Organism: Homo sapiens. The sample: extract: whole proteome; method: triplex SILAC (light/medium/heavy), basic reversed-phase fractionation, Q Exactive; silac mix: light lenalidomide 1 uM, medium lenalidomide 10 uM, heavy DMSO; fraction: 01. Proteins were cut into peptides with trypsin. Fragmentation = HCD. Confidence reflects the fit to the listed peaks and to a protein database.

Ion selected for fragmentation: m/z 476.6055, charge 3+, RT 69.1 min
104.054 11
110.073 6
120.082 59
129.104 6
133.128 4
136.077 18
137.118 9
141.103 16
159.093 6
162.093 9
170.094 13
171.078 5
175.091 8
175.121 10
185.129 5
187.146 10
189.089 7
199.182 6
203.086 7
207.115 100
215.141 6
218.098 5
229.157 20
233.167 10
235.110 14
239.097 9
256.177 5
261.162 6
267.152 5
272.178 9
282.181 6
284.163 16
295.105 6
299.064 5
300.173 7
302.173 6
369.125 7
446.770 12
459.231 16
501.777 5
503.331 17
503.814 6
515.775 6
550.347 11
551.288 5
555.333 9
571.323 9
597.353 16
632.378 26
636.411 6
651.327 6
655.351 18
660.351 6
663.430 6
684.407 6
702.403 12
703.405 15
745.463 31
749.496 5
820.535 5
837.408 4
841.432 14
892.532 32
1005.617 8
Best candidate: SFSTLFLETVKR
Confidence: very strong, 99%
PTMs: none | Theoretical neutral mass: 1426.7820 Da | Precursor error: +8.9 ppm | Backbone bonds with an ion: 7 of 11 | Protein: Centromere protein C (CENPC, Q03188) | Taxon: Homo sapiens | Measured neutral mass: 1426.795 Da
Peaks accounted for:
175.12  y1+
503.33  y4+
632.38  y5+
745.46  y6+
892.53  y7+
446.77  y7++
1005.62  y8+
597.35  y10++
235.11  b2+
207.12  a2+
171.08  int(ST-H2O)
187.15  int(TL-CO)
189.09  int(ST)
215.14  int(TL)
233.17  int(LF-CO)
261.16  int(LF)
284.16  int(STL-H2O)
302.17  int(STL)
120.08  imm(F)